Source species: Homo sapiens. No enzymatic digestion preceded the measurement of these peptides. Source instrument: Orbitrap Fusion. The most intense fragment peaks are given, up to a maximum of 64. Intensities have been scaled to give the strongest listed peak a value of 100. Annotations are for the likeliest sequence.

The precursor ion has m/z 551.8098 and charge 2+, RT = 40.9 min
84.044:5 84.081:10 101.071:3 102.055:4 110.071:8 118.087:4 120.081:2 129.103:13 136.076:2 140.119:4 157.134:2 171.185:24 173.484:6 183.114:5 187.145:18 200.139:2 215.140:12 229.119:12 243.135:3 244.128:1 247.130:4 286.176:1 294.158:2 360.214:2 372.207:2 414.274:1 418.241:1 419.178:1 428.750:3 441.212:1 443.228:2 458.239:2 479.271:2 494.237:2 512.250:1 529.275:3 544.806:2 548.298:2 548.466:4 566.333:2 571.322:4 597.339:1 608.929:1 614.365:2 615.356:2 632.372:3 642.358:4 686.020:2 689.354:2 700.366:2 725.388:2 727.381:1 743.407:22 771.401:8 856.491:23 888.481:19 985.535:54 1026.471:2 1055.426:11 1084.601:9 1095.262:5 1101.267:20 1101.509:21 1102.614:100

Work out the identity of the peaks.
118.087 y(1) +V
247.130 y(2) +E
360.214 y(3) +L
689.354 y(7)
888.481 y(9) +AK
215.140 b(2) +TL
286.176 b(3) +A
414.274 b(4) +K
743.407 b(8)
372.207 b(8)++
856.491 b(9) +L
428.750 b(9)++
985.535 b(10) +E
229.119 y(2)-H2O
597.339 b(7)-H2O
187.145 a(2)
1102.614 parent
84.044 imm. E-H2O
84.081 imm. K-NH3
101.071 imm. Q
102.055 imm. E

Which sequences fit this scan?
1) TLAKGGSQLEV	99%

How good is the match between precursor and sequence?
The m/z calculates to 551.8088, so the error is +1.9 ppm.